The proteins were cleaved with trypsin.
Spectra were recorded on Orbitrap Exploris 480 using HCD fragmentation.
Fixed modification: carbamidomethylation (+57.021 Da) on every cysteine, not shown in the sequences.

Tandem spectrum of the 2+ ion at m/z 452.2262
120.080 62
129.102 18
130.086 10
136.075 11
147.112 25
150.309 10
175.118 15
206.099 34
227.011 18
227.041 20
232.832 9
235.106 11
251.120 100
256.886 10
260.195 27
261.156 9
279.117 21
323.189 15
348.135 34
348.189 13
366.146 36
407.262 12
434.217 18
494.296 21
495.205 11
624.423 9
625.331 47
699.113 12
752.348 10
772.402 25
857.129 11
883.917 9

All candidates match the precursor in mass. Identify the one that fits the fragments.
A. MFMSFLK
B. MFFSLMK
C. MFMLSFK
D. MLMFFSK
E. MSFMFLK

A, sequence MFMSFLK. Ion matches (b and y): 7 for A, 4 for B, 5 for C, 2 for D and 5 for E.

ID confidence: confident, 99%
Explained peaks: [(120.080, "immonium F"), (129.102, "y1-18"), (130.086, "y1-17"), (147.112, "y1"), (235.106, "int. SF"), (251.120, "a2"), (260.195, "y2"), (261.156, "int. FL"), (279.117, "b2"), (348.135, "int. FMS-18"), (348.189, "int. SFL"), (366.146, "int. FMS"), (407.262, "y3"), (494.296, "y4"), (625.331, "y5"), (772.402, "y6")]